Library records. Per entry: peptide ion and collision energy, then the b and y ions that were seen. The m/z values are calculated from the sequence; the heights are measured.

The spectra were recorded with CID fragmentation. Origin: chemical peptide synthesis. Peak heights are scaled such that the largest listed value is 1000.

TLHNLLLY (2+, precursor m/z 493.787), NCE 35
'182.081','450' [y1]  '295.165','310' [y2]  '346.708','20' [b6++]  '403.250','240' [b7++]  '408.249','30' [y3]  '579.325','60' [b5]
'692.409','440' [b6]  '805.493','1000' [b7]

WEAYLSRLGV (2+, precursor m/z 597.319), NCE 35
'175.108','20' [y2]  '288.192','140' [y3]  '316.129','460' [b2]  '387.166','280' [b3]  '439.758','20' [y8++]  '444.293','140' [y4]
'453.727','70' [b7++]  '510.269','150' [b8++]  '531.325','490' [y5]  '538.780','250' [b9++]  '550.230','150' [b4]  '644.409','460' [y6]
'663.314','150' [b5]  '750.346','40' [b6]  '807.472','410' [y7]  '878.509','1000' [y8]  '906.447','150' [b7]  '1007.552','40' [y9]
'1019.531','100' [b8]

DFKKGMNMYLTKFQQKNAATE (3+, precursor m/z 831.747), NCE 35
'249.108','40' [y2]  '320.145','10' [y3]  '391.182','30' [y4]  '445.222','20' [y8++]  '505.225','20' [y5]  '519.293','60' [b4]
'558.254','50' [b9++]  '576.314','40' [b5]  '582.804','20' [y10++]  '614.796','60' [b10++]  '633.320','140' [y6]  '665.320','90' [b11++]
'689.870','70' [y12++]  '707.354','80' [b6]  '729.368','300' [b12++]  '761.379','90' [y7]  '771.402','170' [y13++]  '802.902','100' [b13++]
'821.397','40' [b7]  '836.922','20' [y14++]  '866.931','250' [b14++]  '889.437','100' [y8]  '893.943','60' [y15++]  '930.960','340' [b15++]
'952.438','50' [b8]  '959.464','70' [y16++]  '987.974','780' [y17++]  '995.008','210' [b16++]  '1036.506','230' [y9]  '1052.029','1000' [b17++]
'1087.548','210' [b18++]  '1115.501','140' [b9]  '1123.066','510' [b19++]  '1164.601','60' [y10]  '1173.590','60' [b20++]  '1228.585','80' [b10]
'1265.648','50' [y11]  '1329.633','50' [b11]  '1378.733','30' [y12]  '1457.728','20' [b12]

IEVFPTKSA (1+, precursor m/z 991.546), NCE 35
'305.182','60' [y3]  '342.202','70' [b3]  '406.230','40' [y4]  '489.271','50' [b4]  '503.282','1000' [y5]  '586.324','60' [b5]
'650.351','470' [y6]  '687.371','40' [b6]  '749.419','450' [y7]  '815.466','150' [b7]  '878.462','10' [y8]  '902.498','630' [b8]

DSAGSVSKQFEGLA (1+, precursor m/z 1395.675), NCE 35
'517.225','40' [b6]  '604.257','50' [b7]  '664.330','30' [y6]  '732.352','80' [b8]  '792.425','170' [y7]  '860.411','420' [b9]
'879.457','350' [y8]  '978.525','60' [y9]  '1007.479','270' [b10]  '1065.557','60' [y10]  '1122.579','170' [y11]  '1136.522','600' [b11]
'1193.543','250' [b12]  '1280.648','950' [y13]  '1306.627','1000' [b13]

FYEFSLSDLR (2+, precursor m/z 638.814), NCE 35
'288.203','240' [y2]  '311.139','430' [b2]  '403.230','150' [y3]  '440.182','350' [b3]  '483.748','10' [y8++]  '490.262','490' [y4]
'565.280','40' [y9++]  '587.250','220' [b4]  '603.346','290' [y5]  '674.282','80' [b5]  '690.378','560' [y6]  '787.366','170' [b6]
'837.446','770' [y7]  '874.398','60' [b7]  '966.489','1000' [y8]  '989.425','130' [b8]  '1102.509','30' [b9]  '1129.552','30' [y9]

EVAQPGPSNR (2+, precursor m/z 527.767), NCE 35
'175.119','10' [y1]  '229.118','30' [b2]  '300.155','30' [b3]  '314.164','50' [y6++]  '378.193','60' [y7++]  '413.712','30' [y8++]
'428.214','190' [b4]  '473.247','40' [y4]  '582.288','20' [b6]  '627.321','1000' [y6]  '755.379','40' [y7]  '826.417','30' [y8]

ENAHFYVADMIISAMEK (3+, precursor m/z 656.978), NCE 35
'276.155','20' [y2]  '339.678','20' [y6++]  '396.220','40' [y7++]  '407.196','80' [y3]  '431.198','40' [b7++]  '461.740','50' [y8++]
'466.717','20' [b8++]  '478.233','280' [y4]  '519.254','20' [y9++]  '524.230','160' [b9++]  '554.772','30' [y10++]  '565.265','550' [y5]
'589.750','540' [b10++]  '599.257','30' [b5]  '604.307','10' [y11++]  '646.292','730' [b11++]  '678.349','1000' [y6]  '702.834','380' [b12++]
'746.350','290' [b13++]  '762.321','20' [b6]  '781.869','80' [b14++]  '791.433','300' [y7]  '847.389','70' [b15++]  '861.389','50' [b7]
'863.421','30' [y15++]  '911.911','130' [b16++]  '920.442','20' [y16++]  '922.474','60' [y8]  '932.426','50' [b8]  '1037.501','50' [y9]
'1047.453','100' [b9]  '1108.538','20' [y10]  '1178.494','150' [b10]  '1291.578','30' [b11]

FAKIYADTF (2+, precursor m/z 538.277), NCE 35
'166.086','290' [y1]  '219.113','130' [b2]  '267.134','330' [y2]  '347.208','120' [b3]  '382.161','150' [y3]  '405.213','30' [b7++]
'453.198','170' [y4]  '455.737','520' [b8++]  '460.292','240' [b4]  '616.261','220' [y5]  '623.355','580' [b5]  '694.392','450' [b6]
'729.345','180' [y6]  '809.419','520' [b7]  '857.440','390' [y7]  '910.467','1000' [b8]  '928.477','30' [y8]

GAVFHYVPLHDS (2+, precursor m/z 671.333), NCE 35
'221.077','20' [y2]  '228.134','30' [b3]  '358.136','120' [y3]  '375.203','10' [b4]  '415.706','20' [y7++]  '436.227','20' [b8++]
'471.220','30' [y4]  '484.235','130' [y8++]  '492.769','10' [b9++]  '512.262','130' [b5]  '557.769','170' [y9++]  '561.298','330' [b10++]
'568.273','580' [y5]  '607.304','60' [y10++]  '618.812','1000' [b11++]  '642.822','150' [y11++]  '675.325','60' [b6]  '774.393','650' [b7]
'830.404','160' [y7]  '871.446','30' [b8]  '967.463','110' [y8]  '984.530','310' [b9]  '1114.532','40' [y9]  '1121.589','440' [b10]

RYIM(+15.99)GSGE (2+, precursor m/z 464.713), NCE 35
'148.060','110' [y1]  '205.082','960' [y2]  '290.649','40' [b4++]  '292.114','90' [y3]  '319.160','30' [b5++]  '320.172','40' [b2]
'349.135','250' [y4]  '433.256','1000' [b3]  '496.171','410' [y5]  '580.291','660' [b4]  '609.255','60' [y6]  '637.313','170' [b5]
'724.345','680' [b6]  '772.318','80' [y7]  '781.366','880' [b7]